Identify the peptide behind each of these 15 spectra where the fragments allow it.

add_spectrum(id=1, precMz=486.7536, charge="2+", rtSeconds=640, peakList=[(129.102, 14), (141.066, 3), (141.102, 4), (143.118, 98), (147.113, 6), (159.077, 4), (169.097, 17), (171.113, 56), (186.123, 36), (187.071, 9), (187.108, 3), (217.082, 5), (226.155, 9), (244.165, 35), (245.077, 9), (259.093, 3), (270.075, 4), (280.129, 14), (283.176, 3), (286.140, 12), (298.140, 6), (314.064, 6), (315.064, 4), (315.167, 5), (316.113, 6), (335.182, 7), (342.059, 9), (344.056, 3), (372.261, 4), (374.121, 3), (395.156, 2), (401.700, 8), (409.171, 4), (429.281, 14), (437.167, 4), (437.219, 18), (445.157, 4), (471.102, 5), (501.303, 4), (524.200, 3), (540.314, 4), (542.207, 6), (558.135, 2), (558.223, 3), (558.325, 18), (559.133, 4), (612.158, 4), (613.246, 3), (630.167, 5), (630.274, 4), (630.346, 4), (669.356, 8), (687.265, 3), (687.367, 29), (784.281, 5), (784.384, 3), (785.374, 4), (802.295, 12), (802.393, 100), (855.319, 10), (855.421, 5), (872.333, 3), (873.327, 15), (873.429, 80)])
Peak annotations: 147.113: y1, 244.165: y2, 429.281: y3, 558.325: y4, 687.367: y5, 802.393: y6, 401.700: y6(2+), 873.429: y7, 437.219: y7(2+), 171.113: b2, 286.140: b3, 129.102: y1-H2O, 226.155: y2-H2O, 540.314: y4-H2O, 669.356: y5-H2O, 335.182: y5-H2O(2+), 784.384: y6-H2O, 785.374: y6-NH3, 855.421: y7-H2O, 143.118: a2, 159.077: internal AD-CO, 187.071: internal AD, 217.082: internal DE-CO, 245.077: internal DE, 259.093: internal EE, 283.176: internal K(+57.02)P, 315.167: internal EK(+57.02), 316.113: internal ADE, 374.121: internal DEE, 445.157: internal ADEE
Candidate: VADEEK(+57.02)PK, weak; VADEE(+57.02)KPK, very weak
Observed mass: 971.493 Da

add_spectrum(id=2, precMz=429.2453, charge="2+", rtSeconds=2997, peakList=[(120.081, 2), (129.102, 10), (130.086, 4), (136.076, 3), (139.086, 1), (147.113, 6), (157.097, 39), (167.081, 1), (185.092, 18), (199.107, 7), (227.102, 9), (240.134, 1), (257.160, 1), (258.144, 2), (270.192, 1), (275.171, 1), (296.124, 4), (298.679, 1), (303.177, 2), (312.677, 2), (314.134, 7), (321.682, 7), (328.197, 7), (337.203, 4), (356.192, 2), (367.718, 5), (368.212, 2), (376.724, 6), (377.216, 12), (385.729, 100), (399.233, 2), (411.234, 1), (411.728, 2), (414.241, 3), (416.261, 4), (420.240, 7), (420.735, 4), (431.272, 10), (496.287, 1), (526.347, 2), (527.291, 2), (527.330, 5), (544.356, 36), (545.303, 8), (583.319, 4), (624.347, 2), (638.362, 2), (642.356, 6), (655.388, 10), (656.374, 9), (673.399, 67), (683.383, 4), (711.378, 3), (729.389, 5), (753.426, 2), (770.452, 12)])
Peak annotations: 147.113: y1, 275.171: y2, 431.272: y3, 544.356: y4, 673.399: y5, 337.203: y5(2+), 770.452: y6, 385.729: y6(2+), 185.092: b2, 314.134: b3, 583.319: b5, 711.378: b6, 356.192: b6(2+), 129.102: y1-H2O, 130.086: y1-NH3, 257.160: y2-H2O, 258.144: y2-NH3, 414.241: y3-NH3, 526.347: y4-H2O, 527.330: y4-NH3, 655.388: y5-H2O, 656.374: y5-NH3, 328.197: y5-H2O(2+), 753.426: y6-NH3, 376.724: y6-H2O(2+), 377.216: y6-NH3(2+), 167.081: b2-H2O, 296.124: b3-H2O, 157.097: a2, 683.383: a6, 420.240: parent-H2O(2+), 420.735: parent-NH3(2+), 199.107: internal PE-CO, 227.102: internal PE, 270.192: internal LR, 399.233: internal ELR, 496.287: internal PELR, 527.291: internal ELRQ, 624.347: internal PELRQ
Candidate: SPELRQK, very strong
Mods: none; Molecular formula: C36H64N12O12; Theoretical neutral mass: 856.4767 Da; Precursor mass error: -0.7 ppm; Share of listed intensity explained: 89%; Observed mass: 856.476 Da; Residues the ladder does not order: none

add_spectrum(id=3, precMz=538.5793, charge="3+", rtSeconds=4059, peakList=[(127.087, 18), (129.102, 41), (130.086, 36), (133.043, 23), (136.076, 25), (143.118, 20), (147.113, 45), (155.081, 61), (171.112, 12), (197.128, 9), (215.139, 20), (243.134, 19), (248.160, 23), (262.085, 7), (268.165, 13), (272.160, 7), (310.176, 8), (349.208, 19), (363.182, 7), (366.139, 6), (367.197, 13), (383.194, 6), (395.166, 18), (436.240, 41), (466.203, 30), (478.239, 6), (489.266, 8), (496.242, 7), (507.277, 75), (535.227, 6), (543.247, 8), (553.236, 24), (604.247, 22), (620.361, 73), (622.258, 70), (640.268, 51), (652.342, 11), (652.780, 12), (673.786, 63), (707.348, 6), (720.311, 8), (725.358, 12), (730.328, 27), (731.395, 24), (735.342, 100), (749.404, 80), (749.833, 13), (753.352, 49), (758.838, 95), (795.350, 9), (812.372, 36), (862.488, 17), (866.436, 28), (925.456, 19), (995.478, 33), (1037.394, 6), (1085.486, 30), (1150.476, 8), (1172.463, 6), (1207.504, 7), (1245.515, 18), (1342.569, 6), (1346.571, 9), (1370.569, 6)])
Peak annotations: 147.113: y1, 310.176: y2, 367.197: y3, 496.242: y4, 652.342: y5, 812.372: y6, 925.456: y7, 1085.486: y8, 543.247: y8(2+), 1245.515: y9, 1346.571: y10, 673.786: y10(2+), 730.328: y11(2+), 758.838: y12(2+), 155.081: b2, 268.165: b3, 652.780: b11(2+), 129.102: y1-H2O, 130.086: y1-NH3, 795.350: y6-NH3, 749.833: y12-H2O(2+), 127.087: a2, 272.160: internal GLT, 133.043: immonium C(cam), 136.076: immonium Y
Candidate: PGLTC(+57.02)C(+57.02)IC(+57.02)REGYK, very strong
Mods: carbamidomethylation on C5, carbamidomethylation on C6 and carbamidomethylation on C8; Molecular formula: C66H108N20O21S3; Theoretical neutral mass: 1612.7160 Da; Precursor mass error: +0.0 ppm; Share of listed intensity explained: 40%; Observed mass: 1612.716 Da; Residues the ladder does not order: none

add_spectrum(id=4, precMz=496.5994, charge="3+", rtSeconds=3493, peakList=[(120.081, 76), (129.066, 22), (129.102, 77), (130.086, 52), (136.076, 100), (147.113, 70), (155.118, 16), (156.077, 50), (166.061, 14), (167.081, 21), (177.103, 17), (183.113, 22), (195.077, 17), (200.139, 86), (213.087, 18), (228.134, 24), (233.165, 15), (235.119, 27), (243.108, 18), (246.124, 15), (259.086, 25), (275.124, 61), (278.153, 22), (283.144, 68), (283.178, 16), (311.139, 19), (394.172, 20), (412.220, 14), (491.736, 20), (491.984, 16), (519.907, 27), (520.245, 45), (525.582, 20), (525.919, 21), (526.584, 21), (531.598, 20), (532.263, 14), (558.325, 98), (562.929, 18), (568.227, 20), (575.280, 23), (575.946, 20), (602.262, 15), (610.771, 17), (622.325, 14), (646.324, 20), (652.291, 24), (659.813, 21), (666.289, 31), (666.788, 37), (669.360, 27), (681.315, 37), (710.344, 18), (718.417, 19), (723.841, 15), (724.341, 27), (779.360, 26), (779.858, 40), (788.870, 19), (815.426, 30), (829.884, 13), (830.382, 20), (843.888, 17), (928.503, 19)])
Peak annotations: 147.113: y1, 558.325: y4, 815.426: y6, 928.503: y7, 228.134: b2, 129.102: y1-H2O, 130.086: y1-NH3, 669.360: y5-NH3, 622.325: y10-NH3(2+), 200.139: a2, 412.220: internal PKE(+57.02), 120.081: immonium F
Candidate: NLQGFLEQPKE(+57.02)K, very weak; NLQGFLEQPK(+57.02)EK, very weak
Observed mass: 1486.776 Da

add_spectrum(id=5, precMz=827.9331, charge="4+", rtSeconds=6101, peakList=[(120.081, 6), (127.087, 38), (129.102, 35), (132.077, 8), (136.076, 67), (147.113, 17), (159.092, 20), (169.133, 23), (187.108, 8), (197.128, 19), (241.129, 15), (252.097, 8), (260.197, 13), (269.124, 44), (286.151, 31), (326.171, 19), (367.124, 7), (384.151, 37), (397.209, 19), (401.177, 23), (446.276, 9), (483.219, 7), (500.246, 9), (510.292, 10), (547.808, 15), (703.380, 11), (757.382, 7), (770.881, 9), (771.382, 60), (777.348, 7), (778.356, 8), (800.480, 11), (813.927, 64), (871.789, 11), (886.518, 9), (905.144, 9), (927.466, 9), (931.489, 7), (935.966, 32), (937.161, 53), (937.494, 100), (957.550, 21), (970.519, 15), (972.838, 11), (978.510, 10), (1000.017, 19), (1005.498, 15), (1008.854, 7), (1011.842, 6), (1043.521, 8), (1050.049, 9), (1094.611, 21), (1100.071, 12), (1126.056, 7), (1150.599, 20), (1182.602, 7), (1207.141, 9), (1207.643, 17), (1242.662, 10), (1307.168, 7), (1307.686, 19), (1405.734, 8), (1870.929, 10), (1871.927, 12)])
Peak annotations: 147.113: y1, 260.197: y2, 446.276: y3, 886.518: y7, 957.550: y8, 1094.611: y9, 547.808: y9(2+), 1870.929: y15, 935.966: y15(2+), 1000.017: y16(2+), 1100.071: y18(2+), 1150.599: y19(2+), 1207.141: y20(2+), 1242.662: y21(2+), 1307.168: y22(2+), 871.789: y22(3+), 937.161: y24(3+), 286.151: b2, 401.177: b3, 500.246: b4, 129.102: y1-H2O, 269.124: b2-NH3, 384.151: b3-NH3, 483.219: b4-NH3, 169.133: internal VP-CO, 197.128: internal VP, 326.171: internal PVE, 397.209: internal PVEA, 510.292: internal PVEAL, 136.076: immonium Y, 159.092: immonium W, 937.494: y24(3+)+i, 1207.643: y20(2+)+i, 1871.927: y15+i
Candidate: NK(+43.01)DVPVEALTTVKPYC(+57.02)NEIHAQAQLWLK, moderate; (+43.01)-NKDVPVEALTTVKPYC(+57.02)NEIHAQAQLWLK, very weak
Observed mass: 3307.703 Da

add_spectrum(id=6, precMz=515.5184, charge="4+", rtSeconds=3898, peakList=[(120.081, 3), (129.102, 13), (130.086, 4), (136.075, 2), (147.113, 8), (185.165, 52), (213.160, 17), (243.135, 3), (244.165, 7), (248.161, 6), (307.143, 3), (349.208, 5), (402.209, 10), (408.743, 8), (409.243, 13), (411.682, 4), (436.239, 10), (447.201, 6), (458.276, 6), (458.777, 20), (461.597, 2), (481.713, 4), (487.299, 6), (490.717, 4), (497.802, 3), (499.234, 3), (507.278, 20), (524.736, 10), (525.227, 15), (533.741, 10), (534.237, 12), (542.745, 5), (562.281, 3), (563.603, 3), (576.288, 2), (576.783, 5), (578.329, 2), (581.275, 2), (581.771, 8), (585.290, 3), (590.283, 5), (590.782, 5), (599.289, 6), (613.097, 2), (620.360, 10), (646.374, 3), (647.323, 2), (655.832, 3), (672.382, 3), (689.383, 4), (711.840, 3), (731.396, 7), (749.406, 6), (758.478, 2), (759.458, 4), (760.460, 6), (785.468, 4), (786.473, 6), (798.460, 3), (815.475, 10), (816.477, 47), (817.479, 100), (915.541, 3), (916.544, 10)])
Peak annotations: 147.113: y1, 248.161: y2, 349.208: y3, 436.239: y4, 507.278: y5, 620.360: y6, 749.406: y7, 499.234: b9(2+), 542.745: b10(2+), 599.289: b11(2+), 655.832: b12(2+), 129.102: y1-H2O, 130.086: y1-NH3, 731.396: y7-H2O, 411.682: b7-NH3(2+), 447.201: b8-NH3(2+), 490.717: b9-NH3(2+), 533.741: b10-H2O(2+), 534.237: b10-NH3(2+), 590.283: b11-H2O(2+), 647.323: b12-NH3(2+), 711.840: b13-NH3(2+), 590.782: b11-H2O(2+)+i
Candidate: (+57.02)-QGMKAEHASSLLELASTTK, weak; QGMKAEH(+57.02)ASSLLELASTTK, very weak
Observed mass: 2058.044 Da

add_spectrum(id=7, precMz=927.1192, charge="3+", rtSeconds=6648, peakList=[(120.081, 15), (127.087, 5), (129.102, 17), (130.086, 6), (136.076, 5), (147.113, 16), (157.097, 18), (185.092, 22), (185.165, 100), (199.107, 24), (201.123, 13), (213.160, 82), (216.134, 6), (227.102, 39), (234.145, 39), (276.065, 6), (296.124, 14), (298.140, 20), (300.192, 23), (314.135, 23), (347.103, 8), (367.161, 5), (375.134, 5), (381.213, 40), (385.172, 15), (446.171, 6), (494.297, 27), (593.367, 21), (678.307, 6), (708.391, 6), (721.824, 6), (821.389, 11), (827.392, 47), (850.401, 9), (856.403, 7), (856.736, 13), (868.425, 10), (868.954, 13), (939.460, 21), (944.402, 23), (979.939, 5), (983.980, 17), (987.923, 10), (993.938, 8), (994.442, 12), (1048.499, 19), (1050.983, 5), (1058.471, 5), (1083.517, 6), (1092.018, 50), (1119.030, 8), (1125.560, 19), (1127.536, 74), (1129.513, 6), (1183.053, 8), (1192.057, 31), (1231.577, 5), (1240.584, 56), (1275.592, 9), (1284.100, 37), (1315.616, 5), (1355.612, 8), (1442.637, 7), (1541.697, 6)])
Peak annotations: 147.113: y1, 234.145: y2, 381.213: y3, 494.297: y4, 593.367: y5, 708.391: y6, 868.425: y7, 939.460: y8, 1125.560: y10, 1240.584: y11, 868.954: y15(2+), 983.980: y17(2+), 1048.499: y18(2+), 1092.018: y19(2+), 1127.536: y20(2+), 1192.057: y21(2+), 827.392: y22(3+), 1284.100: y23(2+), 856.403: y23(3+), 213.160: b2, 300.192: b3, 129.102: y1-H2O, 130.086: y1-NH3, 216.134: y2-H2O, 1119.030: y20-NH3(2+), 1183.053: y21-H2O(2+), 1231.577: y22-H2O(2+), 1275.592: y23-NH3(2+), 185.165: a2, 157.097: internal SP-CO, 185.092: internal SP, 199.107: internal PE-CO, 201.123: internal LS, 227.102: internal PE, 276.065: internal C(+57.02)D, 296.124: internal SPE-H2O, 298.140: internal PEA, 314.135: internal SPE, 347.103: internal AC(+57.02)D, 375.134: internal C(+57.02)DV, 385.172: internal SPEA, 446.171: internal VAC(+57.02)D, 120.081: immonium F, 856.736: y23(3+)+i
Candidate: VLSPEASEDDLNRLDSVAC(+57.02)DVLFSK, very strong
Mods: carbamidomethylation on C19; Molecular formula: C118H191N31O44S; Theoretical neutral mass: 2778.3382 Da; Precursor mass error: -0.9 ppm; Share of listed intensity explained: 87%; Observed mass: 2778.336 Da; Residues the ladder does not order: V1-L2, L11-L14, S16-V17

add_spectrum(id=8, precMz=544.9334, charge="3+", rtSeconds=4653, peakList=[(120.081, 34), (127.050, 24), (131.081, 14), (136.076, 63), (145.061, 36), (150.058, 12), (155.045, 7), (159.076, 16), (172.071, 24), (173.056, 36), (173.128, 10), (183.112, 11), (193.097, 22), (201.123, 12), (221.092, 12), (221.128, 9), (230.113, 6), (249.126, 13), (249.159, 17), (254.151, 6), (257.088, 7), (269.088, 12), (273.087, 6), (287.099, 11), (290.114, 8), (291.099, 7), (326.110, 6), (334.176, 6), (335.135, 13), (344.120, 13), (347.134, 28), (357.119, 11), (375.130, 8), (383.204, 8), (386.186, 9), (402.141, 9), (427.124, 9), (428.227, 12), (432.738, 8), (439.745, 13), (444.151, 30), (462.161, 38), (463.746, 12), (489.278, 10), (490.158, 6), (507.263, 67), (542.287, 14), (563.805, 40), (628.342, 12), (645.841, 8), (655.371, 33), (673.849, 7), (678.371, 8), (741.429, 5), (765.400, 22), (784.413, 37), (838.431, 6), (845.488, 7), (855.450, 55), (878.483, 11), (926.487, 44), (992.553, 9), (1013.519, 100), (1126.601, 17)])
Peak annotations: 150.058: y1, 249.126: y2, 386.186: y3, 542.287: y4, 655.371: y5, 784.413: y6, 855.450: y7, 428.227: y7(2+), 926.487: y8, 463.746: y8(2+), 1013.519: y9, 507.263: y9(2+), 1126.601: y10, 563.805: y10(2+), 673.849: y12(2+), 173.056: b2, 287.099: b3, 344.120: b4, 838.431: y7-NH3, 155.045: b2-H2O, 269.088: b3-H2O, 326.110: b4-H2O, 490.158: b5-NH3, 145.061: a2, 131.081: internal SA-CO, 159.076: internal SA, 172.071: internal GN, 173.128: internal IS-CO, 183.112: internal IS-H2O, 193.097: internal GY-CO, 201.123: internal IS, 221.092: internal GY, 230.113: internal SAA, 334.176: internal GYI, 335.135: internal NGY, 136.076: immonium Y
Candidate: DGNGYISAAELRHVM, very strong
Mods: none; Molecular formula: C69H109N21O23S; Theoretical neutral mass: 1631.7726 Da; Precursor mass error: +3.5 ppm; Share of listed intensity explained: 69%; Observed mass: 1631.778 Da; Residues the ladder does not order: D1-G2

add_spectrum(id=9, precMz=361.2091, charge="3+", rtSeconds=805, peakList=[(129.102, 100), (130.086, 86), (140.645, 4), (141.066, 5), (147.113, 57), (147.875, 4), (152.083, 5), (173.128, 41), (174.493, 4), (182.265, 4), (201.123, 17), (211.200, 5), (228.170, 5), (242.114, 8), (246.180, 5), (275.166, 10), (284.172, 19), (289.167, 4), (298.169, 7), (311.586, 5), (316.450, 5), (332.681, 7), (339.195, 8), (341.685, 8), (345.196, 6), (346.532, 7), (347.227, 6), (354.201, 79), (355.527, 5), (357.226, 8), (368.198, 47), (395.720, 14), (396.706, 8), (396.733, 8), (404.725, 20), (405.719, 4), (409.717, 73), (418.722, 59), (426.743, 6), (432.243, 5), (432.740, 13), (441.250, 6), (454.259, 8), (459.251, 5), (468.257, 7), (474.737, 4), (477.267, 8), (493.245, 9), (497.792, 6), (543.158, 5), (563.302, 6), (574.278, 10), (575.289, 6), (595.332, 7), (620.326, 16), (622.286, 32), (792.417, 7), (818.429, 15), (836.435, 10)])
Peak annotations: 147.113: y1, 246.180: y2, 347.227: y3, 441.250: y8(2+), 497.792: y9(2+), 201.123: b2, 357.226: b3, 595.332: b5, 298.169: b5(2+), 332.681: b6(2+), 368.198: b7(2+), 836.435: b8, 418.722: b8(2+), 468.257: b9(2+), 129.102: y1-H2O, 130.086: y1-NH3, 228.170: y2-H2O, 432.243: y8-H2O(2+), 432.740: y8-NH3(2+), 289.167: b5-H2O(2+), 818.429: b8-H2O, 409.717: b8-H2O(2+), 459.251: b9-H2O(2+), 173.128: a2, 141.066: internal S(-18.01)A, 242.114: internal S(-18.01)AT
Candidate: SIRTHS(-18.01)ATVK, moderate
Observed mass: 1080.605 Da

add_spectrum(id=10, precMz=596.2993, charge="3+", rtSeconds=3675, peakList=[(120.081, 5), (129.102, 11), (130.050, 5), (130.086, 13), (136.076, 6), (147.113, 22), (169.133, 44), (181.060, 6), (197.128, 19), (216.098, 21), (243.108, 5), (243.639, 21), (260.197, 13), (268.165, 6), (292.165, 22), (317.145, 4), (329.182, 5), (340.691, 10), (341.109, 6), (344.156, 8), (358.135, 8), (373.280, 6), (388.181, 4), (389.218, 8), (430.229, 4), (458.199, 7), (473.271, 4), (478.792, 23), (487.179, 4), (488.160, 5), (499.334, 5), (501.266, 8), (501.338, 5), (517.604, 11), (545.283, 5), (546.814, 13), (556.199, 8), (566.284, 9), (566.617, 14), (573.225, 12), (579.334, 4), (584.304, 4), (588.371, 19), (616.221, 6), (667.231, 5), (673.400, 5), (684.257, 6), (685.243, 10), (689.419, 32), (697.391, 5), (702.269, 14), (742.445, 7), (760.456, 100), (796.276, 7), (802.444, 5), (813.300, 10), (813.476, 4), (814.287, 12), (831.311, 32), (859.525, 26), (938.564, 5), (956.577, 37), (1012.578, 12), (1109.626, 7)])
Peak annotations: 147.113: y1, 260.197: y2, 373.280: y3, 501.338: y4, 588.371: y5, 689.419: y6, 760.456: y7, 859.525: y8, 956.577: y9, 478.792: y9(2+), 216.098: b2, 344.156: b3, 458.199: b4, 573.225: b5, 702.269: b6, 831.311: b7, 129.102: y1-H2O, 130.086: y1-NH3, 742.445: y7-H2O, 938.564: y9-H2O, 556.199: b5-NH3, 684.257: b6-H2O, 685.243: b6-NH3, 813.300: b7-H2O, 814.287: b7-NH3, 169.133: internal PV-CO, 197.128: internal PV, 243.108: internal QN, 268.165: internal PVA, 317.145: internal TSQ, 329.182: internal SQL, 358.135: internal QND, 388.181: internal ATSQ, 430.229: internal TSQL, 487.179: internal QNDE, 488.160: internal NDEE, 584.304: internal PVATSQ
Candidate: SQQNDEEPVATSQLLK, very strong
Mods: none; Molecular formula: C74H123N21O30; Theoretical neutral mass: 1785.8745 Da; Precursor mass error: +0.9 ppm; Share of listed intensity explained: 73%; Observed mass: 1785.876 Da; Residues the ladder does not order: S1-Q2

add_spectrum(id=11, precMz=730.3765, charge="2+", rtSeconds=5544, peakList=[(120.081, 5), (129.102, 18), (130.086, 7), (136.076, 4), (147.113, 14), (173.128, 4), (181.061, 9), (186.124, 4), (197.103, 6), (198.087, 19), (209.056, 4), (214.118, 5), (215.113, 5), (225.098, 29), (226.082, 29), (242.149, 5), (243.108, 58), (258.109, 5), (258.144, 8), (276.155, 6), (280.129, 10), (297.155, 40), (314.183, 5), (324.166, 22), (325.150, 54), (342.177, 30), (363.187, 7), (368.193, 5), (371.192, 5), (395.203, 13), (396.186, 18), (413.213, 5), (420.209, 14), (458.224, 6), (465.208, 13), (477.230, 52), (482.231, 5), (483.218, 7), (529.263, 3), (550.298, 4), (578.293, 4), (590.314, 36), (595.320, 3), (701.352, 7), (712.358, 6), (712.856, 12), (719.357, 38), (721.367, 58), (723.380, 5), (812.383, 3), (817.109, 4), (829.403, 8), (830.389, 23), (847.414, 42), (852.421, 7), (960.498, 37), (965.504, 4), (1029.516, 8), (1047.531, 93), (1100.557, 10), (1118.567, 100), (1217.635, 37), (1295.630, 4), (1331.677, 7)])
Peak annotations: 147.113: y1, 276.155: y2, 363.187: y3, 420.209: y4, 477.230: y5, 590.314: y6, 719.357: y7, 847.414: y8, 960.498: y9, 1047.531: y10, 1118.567: y11, 1217.635: y12, 1331.677: y13, 243.108: b2, 342.177: b3, 413.213: b4, 129.102: y1-H2O, 130.086: y1-NH3, 258.144: y2-H2O, 701.352: y7-H2O, 829.403: y8-H2O, 830.389: y8-NH3, 1029.516: y10-H2O, 1100.557: y11-H2O, 225.098: b2-H2O, 226.082: b2-NH3, 324.166: b3-H2O, 325.150: b3-NH3, 395.203: b4-H2O, 396.186: b4-NH3, 482.231: b5-H2O, 483.218: b5-NH3, 595.320: b6-H2O, 723.380: b7-H2O, 852.421: b8-H2O, 965.504: b9-H2O, 1295.630: b13-H2O, 215.113: a2, 314.183: a3, 721.367: parent-H2O(2+), 186.124: internal NV-CO, 214.118: internal NV, 242.149: internal LQ, 258.109: internal QE, 371.192: internal LQE, 458.224: internal SLQE
Candidate: QNVASLQELGGSEK, very strong
Mods: none; Molecular formula: C60H102N18O24; Theoretical neutral mass: 1458.7314 Da; Precursor mass error: +4.8 ppm; Share of listed intensity explained: 86%; Observed mass: 1458.738 Da; Residues the ladder does not order: none

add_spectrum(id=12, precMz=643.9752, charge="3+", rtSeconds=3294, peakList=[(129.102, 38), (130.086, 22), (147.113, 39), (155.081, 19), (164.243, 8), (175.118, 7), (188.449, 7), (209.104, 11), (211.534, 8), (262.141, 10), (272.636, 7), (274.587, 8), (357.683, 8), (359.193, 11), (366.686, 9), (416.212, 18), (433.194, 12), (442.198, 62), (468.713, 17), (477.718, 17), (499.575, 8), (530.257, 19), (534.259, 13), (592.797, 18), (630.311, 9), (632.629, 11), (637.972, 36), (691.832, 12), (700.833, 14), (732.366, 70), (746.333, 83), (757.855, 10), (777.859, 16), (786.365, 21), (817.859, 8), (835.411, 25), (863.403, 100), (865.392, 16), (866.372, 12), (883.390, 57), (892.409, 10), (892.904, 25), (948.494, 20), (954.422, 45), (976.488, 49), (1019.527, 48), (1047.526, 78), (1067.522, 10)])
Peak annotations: 147.113: y1, 262.141: y2, 359.193: y3, 416.212: y4, 530.257: y5, 746.333: y7, 883.390: y8, 442.198: y8(2+), 954.422: y9, 477.718: y9(2+), 1067.522: y10, 534.259: y10(2+), 732.366: b7, 366.686: b7(2+), 863.403: b8, 976.488: b9, 1047.526: b10, 592.797: b11(2+), 700.833: b13(2+), 757.855: b14(2+), 786.365: b15(2+), 892.409: b17(2+), 129.102: y1-H2O, 130.086: y1-NH3, 866.372: y8-NH3, 433.194: y8-H2O(2+), 468.713: y9-H2O(2+), 357.683: b7-H2O(2+), 691.832: b13-H2O(2+), 777.859: b15-NH3(2+), 835.411: a8, 948.494: a9, 1019.527: a10, 637.972: parent-H2O(3+), 155.081: internal GP, 209.104: internal AH
Candidate: (+43.01)-STRSVTGMLAHTDNGPDK, weak
Observed mass: 1928.904 Da

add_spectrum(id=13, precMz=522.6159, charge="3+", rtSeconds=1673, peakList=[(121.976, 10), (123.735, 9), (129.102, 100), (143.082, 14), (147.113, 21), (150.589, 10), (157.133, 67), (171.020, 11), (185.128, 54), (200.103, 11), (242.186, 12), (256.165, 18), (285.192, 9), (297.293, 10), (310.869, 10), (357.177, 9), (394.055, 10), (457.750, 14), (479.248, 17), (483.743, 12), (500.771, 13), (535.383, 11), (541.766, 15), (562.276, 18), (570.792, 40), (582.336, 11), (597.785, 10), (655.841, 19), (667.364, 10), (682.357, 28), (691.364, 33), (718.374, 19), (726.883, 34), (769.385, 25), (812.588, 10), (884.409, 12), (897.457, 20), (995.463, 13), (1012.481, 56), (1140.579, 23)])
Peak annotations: 147.113: y1, 582.336: y5, 897.457: y8, 1012.481: y9, 1140.579: y10, 570.792: y10(2+), 655.841: y12(2+), 691.364: y13(2+), 726.883: y14(2+), 185.128: b2, 256.165: b3, 129.102: y1-H2O, 242.186: y2-H2O, 995.463: y9-NH3, 562.276: y10-NH3(2+), 682.357: y13-H2O(2+), 718.374: y14-NH3(2+), 157.133: a2, 143.082: internal AA, 200.103: internal AAG
Candidate: IAAGIKN(+0.98)NSNGHQLK, moderate; IAAGIKNNSN(+0.98)GHQLK, very weak
Observed mass: 1564.826 Da

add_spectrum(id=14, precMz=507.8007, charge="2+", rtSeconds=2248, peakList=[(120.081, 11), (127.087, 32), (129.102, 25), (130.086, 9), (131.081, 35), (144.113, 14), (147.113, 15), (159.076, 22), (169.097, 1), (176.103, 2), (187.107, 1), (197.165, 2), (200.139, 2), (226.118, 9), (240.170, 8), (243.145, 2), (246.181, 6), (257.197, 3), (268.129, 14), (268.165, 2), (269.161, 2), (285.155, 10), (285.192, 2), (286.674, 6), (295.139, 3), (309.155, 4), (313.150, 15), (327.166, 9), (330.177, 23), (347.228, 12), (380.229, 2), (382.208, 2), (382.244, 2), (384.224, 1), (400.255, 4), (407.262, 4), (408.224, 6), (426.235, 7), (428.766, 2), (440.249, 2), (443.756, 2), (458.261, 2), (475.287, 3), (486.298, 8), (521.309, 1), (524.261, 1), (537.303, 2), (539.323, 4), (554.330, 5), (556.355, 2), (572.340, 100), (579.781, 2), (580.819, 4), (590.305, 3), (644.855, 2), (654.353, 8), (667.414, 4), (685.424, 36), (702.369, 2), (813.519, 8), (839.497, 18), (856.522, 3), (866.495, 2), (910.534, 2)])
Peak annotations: 147.113: y1, 246.181: y2, 347.228: y3, 475.287: y4, 572.340: y5, 286.674: y5(2+), 685.424: y6, 856.522: y7, 428.766: y7(2+), 159.076: b2, 330.177: b3, 129.102: y1-H2O, 130.086: y1-NH3, 458.261: y4-NH3, 554.330: y5-H2O, 667.414: y6-H2O, 839.497: y7-NH3, 910.534: y8-NH3, 313.150: b3-NH3, 426.235: b4-NH3, 131.081: a2, 226.118: internal PQ, 243.145: internal AK(+43.01), 257.197: internal K(+43.01)L-CO, 285.192: internal K(+43.01)L, 309.155: internal PQT-H2O, 327.166: internal PQT, 382.244: internal K(+43.01)LP, 440.249: internal LPQT
Candidate: SAK(+43.01)LPQTVK, strong
Mods: carbamylation on K3; Molecular formula: C44H79N13O14; Theoretical neutral mass: 1013.5869 Da; Precursor mass error: -0.1 ppm; Share of listed intensity explained: 68%; Observed mass: 1013.587 Da; Residues the ladder does not order: S1-A2

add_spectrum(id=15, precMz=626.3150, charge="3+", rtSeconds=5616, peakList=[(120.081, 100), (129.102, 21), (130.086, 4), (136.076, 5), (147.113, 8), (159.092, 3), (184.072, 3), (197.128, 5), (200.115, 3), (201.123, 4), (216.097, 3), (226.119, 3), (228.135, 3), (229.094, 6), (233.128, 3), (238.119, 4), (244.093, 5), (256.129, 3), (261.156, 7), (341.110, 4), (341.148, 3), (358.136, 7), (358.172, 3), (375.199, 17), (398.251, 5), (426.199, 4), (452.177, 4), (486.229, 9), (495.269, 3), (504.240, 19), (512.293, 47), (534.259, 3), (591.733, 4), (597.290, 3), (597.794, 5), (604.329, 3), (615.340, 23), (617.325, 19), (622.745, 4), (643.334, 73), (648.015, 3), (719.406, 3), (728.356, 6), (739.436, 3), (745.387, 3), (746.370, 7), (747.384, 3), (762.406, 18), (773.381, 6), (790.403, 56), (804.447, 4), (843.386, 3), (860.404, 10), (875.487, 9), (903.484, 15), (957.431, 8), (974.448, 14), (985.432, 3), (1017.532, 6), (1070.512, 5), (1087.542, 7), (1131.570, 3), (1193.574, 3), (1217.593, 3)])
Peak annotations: 147.113: y1, 261.156: y2, 375.199: y3, 504.240: y4, 617.325: y5, 746.370: y6, 860.404: y7, 974.448: y8, 1087.542: y9, 200.115: b1, 398.251: b3, 512.293: b4, 643.334: b5, 790.403: b6, 903.484: b7, 1017.532: b8, 1131.570: b9, 129.102: y1-H2O, 130.086: y1-NH3, 358.172: y3-NH3, 486.229: y4-H2O, 728.356: y6-H2O, 843.386: y7-NH3, 957.431: y8-NH3, 1070.512: y9-NH3, 1217.593: y10-NH3, 495.269: b4-NH3, 773.381: b6-NH3, 615.340: a5, 762.406: a6, 875.487: a7, 216.097: internal NE-CO, 228.135: internal LN, 229.094: internal NN, 244.093: internal NE, 358.136: internal NNE, 120.081: immonium F
Candidate: (+43.01)-RVVNMFLNNEIENNK, strong
Mods: carbamylation on the N-terminus; Molecular formula: C79H129N25O26S; Theoretical neutral mass: 1875.9261 Da; Precursor mass error: -1.6 ppm; Share of listed intensity explained: 86%; Observed mass: 1875.923 Da; Residues the ladder does not order: none

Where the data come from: The peptides result from digestion with trypsin. For these measurements the instrument was Orbitrap Exploris 480 and fragmentation was done by HCD.